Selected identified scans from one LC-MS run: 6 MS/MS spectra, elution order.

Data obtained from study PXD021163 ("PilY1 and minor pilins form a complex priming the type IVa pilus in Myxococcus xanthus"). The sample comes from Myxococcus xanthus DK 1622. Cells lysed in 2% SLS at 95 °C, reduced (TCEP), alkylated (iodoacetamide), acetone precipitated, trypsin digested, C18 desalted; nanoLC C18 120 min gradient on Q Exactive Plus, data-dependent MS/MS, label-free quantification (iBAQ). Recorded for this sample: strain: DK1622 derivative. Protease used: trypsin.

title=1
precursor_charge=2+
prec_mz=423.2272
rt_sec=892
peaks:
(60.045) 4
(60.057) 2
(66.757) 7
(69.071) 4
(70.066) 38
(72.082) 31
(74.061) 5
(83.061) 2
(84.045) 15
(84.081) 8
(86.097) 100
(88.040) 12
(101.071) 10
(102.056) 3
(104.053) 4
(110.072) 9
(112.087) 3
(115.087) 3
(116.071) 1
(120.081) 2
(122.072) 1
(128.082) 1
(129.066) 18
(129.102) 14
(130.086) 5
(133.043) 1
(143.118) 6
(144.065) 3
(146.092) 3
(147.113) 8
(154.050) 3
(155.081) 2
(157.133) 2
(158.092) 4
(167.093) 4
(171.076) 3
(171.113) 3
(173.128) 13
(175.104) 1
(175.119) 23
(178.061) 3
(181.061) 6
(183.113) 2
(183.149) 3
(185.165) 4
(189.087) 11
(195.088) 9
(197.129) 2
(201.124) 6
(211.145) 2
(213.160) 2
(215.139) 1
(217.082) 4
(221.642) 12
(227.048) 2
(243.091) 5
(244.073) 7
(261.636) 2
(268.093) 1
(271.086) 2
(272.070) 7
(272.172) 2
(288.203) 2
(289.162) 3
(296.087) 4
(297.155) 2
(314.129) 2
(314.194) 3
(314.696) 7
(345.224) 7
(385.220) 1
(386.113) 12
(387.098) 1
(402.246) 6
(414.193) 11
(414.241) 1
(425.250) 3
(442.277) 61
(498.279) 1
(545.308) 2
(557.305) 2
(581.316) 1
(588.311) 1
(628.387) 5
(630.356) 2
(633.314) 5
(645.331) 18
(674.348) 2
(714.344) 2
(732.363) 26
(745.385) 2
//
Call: ISGGELGGR, probability 0.99
Modifications: none
Formula: C34H60N12O13
Backbone bonds with an ion: 6 of 8
Protein's organism: Myxococcus xanthus
Explained peaks: immonium S 60.045, immonium E-18 84.045, immonium L/I 86.097, immonium E 102.056, immonium R-17 112.087, y1-17 158.092, a2 173.128, y1 175.119, b2-18 183.113, b2 201.124, y3 289.162, b4-18 297.155, y4-17 385.220, y4 402.246, y6 588.311, y7 645.331, y8 732.363

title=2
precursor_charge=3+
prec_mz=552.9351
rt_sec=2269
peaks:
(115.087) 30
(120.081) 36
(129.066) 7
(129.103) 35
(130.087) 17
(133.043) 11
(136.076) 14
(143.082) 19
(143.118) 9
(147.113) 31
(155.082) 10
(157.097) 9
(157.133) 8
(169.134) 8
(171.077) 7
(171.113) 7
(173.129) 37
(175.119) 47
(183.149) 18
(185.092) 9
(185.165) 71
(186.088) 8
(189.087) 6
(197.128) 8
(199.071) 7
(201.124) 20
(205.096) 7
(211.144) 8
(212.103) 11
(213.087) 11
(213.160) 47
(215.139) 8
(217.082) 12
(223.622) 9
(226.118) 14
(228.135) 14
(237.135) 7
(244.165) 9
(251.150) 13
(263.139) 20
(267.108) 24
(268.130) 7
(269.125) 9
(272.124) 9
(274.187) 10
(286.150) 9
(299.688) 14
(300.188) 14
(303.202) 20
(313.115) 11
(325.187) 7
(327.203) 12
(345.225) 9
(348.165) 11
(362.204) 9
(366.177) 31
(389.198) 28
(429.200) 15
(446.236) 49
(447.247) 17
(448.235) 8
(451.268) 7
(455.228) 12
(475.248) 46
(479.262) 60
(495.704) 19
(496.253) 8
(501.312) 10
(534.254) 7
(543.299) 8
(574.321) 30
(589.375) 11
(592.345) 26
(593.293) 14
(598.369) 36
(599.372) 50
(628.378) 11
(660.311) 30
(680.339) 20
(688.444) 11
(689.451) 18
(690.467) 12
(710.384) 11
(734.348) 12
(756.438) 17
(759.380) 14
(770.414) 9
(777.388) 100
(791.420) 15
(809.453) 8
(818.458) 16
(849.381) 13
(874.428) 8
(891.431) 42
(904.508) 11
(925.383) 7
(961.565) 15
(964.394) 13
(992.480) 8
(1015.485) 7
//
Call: HEVILTDDC(+57.02)VGDGVK, probability 0.99
Modifications: carbamidomethylation on C9
Formula: C69H113N19O26S
Backbone bonds with an ion: 11 of 14
Protein's organism: Myxococcus xanthus
Explained peaks: y1-18 129.103, y1-17 130.087, immonium C(cam) 133.043, y1 147.113, b2 267.108, y3 303.202, b3-18 348.165, b3 366.177, a4 451.268, y5 475.248, b4 479.262, y6 574.321, b5 592.345, y7 734.348, y8 849.381, y9 964.394

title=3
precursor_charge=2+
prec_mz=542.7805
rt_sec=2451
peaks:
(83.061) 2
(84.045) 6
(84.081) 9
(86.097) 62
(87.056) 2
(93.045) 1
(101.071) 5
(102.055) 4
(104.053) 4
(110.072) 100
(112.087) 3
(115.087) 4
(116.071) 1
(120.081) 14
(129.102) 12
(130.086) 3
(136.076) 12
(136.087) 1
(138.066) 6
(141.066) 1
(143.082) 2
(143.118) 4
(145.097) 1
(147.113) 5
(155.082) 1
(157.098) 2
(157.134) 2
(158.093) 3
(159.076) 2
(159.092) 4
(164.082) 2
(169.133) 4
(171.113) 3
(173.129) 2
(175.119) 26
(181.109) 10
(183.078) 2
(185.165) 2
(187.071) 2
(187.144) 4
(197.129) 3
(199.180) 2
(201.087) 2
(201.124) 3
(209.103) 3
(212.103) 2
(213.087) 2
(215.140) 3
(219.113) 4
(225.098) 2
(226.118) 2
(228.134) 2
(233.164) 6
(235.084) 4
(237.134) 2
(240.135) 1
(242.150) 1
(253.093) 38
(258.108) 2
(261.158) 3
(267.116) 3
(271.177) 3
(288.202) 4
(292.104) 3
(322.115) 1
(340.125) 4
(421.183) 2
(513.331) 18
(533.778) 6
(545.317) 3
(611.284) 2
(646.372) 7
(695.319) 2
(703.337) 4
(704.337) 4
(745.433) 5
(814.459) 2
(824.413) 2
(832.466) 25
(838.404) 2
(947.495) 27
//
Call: HDSVTAWIR, probability 0.99
Modifications: none
Formula: C48H73N15O14
Backbone bonds with an ion: 8 of 8
Protein's organism: Myxococcus xanthus
Explained peaks: immonium L/I 86.097, immonium H 110.072, immonium R-17 112.087, y1-17 158.093, immonium W 159.092, VT-28 internal 173.129, y1 175.119, VT internal 201.124, a2 225.098, b2-18 235.084, b2 253.093, y2-17 271.177, y2 288.202, b3-18 322.115, b3 340.125, b4-18 421.183, precursor-18^2+ 533.778, y4 545.317, b6 611.284, y5 646.372, y6 745.433, y7-18 814.459, y7 832.466, y8 947.495

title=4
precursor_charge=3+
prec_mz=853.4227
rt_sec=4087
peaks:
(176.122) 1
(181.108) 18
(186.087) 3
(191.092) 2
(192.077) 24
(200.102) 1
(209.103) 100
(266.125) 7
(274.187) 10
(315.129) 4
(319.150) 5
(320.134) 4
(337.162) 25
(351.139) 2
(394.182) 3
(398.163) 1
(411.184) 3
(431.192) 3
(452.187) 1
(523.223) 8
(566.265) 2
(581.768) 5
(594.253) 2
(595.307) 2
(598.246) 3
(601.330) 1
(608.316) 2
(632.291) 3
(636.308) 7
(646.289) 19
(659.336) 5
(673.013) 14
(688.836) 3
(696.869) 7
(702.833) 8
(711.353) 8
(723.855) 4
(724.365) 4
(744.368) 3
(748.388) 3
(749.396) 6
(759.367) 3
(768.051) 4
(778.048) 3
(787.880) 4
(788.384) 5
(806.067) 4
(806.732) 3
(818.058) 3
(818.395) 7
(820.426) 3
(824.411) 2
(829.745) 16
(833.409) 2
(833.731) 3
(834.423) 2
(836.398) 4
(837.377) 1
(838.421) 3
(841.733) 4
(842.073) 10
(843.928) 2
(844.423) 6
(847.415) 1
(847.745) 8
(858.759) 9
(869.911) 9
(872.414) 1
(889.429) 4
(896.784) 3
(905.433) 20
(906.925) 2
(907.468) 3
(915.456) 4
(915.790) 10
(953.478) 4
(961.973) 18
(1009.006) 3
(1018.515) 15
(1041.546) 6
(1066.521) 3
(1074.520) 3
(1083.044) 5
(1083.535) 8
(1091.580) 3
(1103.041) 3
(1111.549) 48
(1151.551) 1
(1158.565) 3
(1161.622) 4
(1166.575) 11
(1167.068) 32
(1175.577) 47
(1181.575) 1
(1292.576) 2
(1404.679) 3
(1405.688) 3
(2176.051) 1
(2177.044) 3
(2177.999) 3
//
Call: AHQGELLAYEEQMPGRFPTLDR, probability 0.99
Modifications: none
Formula: C112H172N32O35S
Backbone bonds with an ion: 14 of 21
Protein's organism: Myxococcus xanthus
Explained peaks: a2 181.108, QG internal 186.087, b2-18 191.092, b2 209.103, HQ internal 266.125, QGE internal 315.129, b3-18 319.150, b3-17 320.134, b3 337.162, b4 394.182, HQGE internal 452.187, b5 523.223, y10^2+ 595.307, y5 601.330, a6 608.316, b6 636.308, y11^2+ 659.336, y12^2+ 723.855, y6 748.388, b7 749.396, y13^2+ 788.384, b8 820.426, y21^3+ 829.745, precursor-18^3+ 847.415, precursor-17^3+ 847.745, y14^2+ 869.911, y15^2+ 905.433, y16^2+ 961.973, y17^2+ 1018.515, y9-17 1041.546, y18-17^2+ 1074.520, y18^2+ 1083.044, y19-17^2+ 1103.041, y19^2+ 1111.549, y20-18^2+ 1166.575, y20-17^2+ 1167.068, y20^2+ 1175.577

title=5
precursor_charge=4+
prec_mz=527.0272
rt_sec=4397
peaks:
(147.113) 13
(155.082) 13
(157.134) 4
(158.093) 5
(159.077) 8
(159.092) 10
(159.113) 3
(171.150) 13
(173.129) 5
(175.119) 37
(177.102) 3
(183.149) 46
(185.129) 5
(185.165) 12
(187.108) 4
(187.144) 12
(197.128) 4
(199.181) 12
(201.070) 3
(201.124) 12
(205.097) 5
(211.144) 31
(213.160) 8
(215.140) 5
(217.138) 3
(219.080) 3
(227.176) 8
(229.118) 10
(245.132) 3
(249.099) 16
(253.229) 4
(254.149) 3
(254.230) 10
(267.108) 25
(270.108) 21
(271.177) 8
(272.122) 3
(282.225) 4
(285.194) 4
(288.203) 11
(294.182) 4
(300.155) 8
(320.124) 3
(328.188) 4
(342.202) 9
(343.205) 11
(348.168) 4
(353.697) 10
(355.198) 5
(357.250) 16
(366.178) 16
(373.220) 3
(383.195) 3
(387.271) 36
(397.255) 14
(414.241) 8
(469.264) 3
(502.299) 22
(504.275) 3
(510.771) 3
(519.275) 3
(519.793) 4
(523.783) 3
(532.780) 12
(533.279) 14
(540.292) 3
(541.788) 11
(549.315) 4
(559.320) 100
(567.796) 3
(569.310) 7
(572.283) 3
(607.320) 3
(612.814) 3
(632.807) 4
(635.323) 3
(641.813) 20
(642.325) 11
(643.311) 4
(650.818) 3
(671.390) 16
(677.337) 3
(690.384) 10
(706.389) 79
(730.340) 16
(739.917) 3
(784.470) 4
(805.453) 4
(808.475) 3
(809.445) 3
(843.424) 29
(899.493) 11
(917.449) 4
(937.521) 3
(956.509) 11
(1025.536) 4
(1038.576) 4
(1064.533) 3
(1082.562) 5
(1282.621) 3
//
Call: EHVKPLGYTGMSVFGDVIR, probability 0.99
Modifications: none
Formula: C95H149N25O27S
Backbone bonds with an ion: 11 of 18
Protein's organism: Myxococcus xanthus
Explained peaks: y1-17 158.093, TG internal 159.077, SV-28 internal 159.113, y1 175.119, FG-28 internal 177.102, PL-28 internal 183.149, VI-28 internal 185.165, SV internal 187.108, MS-18 internal 201.070, FG internal 205.097, PL internal 211.144, VI internal 213.160, MS internal 219.080, b2-18 249.099, b2 267.108, y2-17 271.177, GDV internal 272.122, y2 288.203, FGD internal 320.124, DVI internal 328.188, b3-18 348.168, y6^2+ 353.697, b3 366.178, y3 387.271, y4 502.299, b9-18^2+ 504.275, b10-18^2+ 532.780, b10-18^2+ M+1 533.279, b10^2+ 541.788, y5 559.320, b12-18^2+ 641.813, b12^2+ 650.818, y6 706.389, y7 805.453, b9 1025.536, b10 1082.562, b12-18 1282.621

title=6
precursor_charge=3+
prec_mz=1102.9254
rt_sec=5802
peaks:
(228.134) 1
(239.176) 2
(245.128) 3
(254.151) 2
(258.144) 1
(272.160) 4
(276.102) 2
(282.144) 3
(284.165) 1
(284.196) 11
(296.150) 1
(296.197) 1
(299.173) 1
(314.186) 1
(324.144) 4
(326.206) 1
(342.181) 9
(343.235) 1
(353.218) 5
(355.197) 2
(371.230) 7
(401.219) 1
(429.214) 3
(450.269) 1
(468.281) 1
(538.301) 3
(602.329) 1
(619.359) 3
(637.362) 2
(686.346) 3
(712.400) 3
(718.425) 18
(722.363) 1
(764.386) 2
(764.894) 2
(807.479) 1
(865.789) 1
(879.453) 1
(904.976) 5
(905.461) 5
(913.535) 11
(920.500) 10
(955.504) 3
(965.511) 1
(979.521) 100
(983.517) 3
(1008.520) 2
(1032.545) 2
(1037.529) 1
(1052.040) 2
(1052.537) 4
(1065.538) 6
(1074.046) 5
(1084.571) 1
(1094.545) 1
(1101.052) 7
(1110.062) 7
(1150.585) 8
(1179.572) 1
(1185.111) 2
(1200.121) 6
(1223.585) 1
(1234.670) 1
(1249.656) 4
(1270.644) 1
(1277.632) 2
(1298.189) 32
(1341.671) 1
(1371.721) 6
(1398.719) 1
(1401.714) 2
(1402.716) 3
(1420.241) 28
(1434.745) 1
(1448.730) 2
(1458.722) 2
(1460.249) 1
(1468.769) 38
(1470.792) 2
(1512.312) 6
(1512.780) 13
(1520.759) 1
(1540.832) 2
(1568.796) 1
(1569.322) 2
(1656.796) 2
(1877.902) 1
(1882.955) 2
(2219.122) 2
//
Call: VALSPPFPVVVAGYTPPRPEAEQADVPLYAR, probability 0.99
Modifications: none
Formula: C154H236N38O43
Backbone bonds with an ion: 16 of 30
Protein's organism: Myxococcus xanthus
Explained peaks: VAG internal 228.134, PF internal 245.128, ALS-18 internal 254.151, ALS internal 272.160, SPP internal 282.144, b3 284.196, PVV internal 296.197, PPF internal 342.181, a4 343.235, b4-18 353.218, b4 371.230, SPPF internal 429.214, b5-18 450.269, b5 468.281, PPFPV internal 538.301, y5-17 602.329, y5 619.359, b7 712.400, y6 718.425, y16^2+ 904.976, y17^2+ 955.504, y28^3+ 1008.520, y9 1032.545, y19^2+ 1065.538, y20^2+ 1101.052, y21^2+ 1150.585, y22^2+ 1200.121, y23^2+ 1249.656, y24^2+ 1298.189, y25^2+ 1371.721, y26^2+ 1420.241, y13 1458.722, y27-17^2+ 1460.249, y27^2+ 1468.769